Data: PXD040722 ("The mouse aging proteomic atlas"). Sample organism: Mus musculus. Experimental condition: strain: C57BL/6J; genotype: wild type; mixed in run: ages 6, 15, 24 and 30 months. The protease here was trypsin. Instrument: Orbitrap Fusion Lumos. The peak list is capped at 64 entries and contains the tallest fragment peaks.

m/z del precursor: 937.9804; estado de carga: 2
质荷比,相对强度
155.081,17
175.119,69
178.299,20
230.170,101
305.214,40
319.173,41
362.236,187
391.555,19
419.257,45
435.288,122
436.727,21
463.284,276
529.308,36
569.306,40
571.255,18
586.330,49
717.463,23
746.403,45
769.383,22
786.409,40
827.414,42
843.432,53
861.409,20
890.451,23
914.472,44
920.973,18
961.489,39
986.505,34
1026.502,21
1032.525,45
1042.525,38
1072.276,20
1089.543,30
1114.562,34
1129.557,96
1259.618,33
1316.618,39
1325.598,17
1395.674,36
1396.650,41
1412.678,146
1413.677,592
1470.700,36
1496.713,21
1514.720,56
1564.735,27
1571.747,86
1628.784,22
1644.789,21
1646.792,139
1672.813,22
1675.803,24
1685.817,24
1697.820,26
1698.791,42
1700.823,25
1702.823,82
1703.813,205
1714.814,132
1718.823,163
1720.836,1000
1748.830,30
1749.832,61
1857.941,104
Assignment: (tmtpro)-GTPGESGAAGP(ox)SGPIGSR (leaning, 75%)
Precursor neutral mass: 1873.946 Da
Fragment matches: y1 at 175.119 | y3 at 319.173 | y5 at 529.308 | y6 at 586.330 | y8 at 786.409 | y9 at 843.432 | y10 at 914.472 | y12 at 1042.525 | y13 at 1129.557 | y16 at 1412.678 | b1 at 362.236 | b2 at 463.284 | b5 at 746.403 | b7 at 890.451 | b8 at 961.489 | b9 at 1032.525 | b10 at 1089.543 | b17 at 1700.823 | y6-NH3 at 569.306 | y8-NH3 at 769.383 | a2 at 435.288 | intact tag at 305.214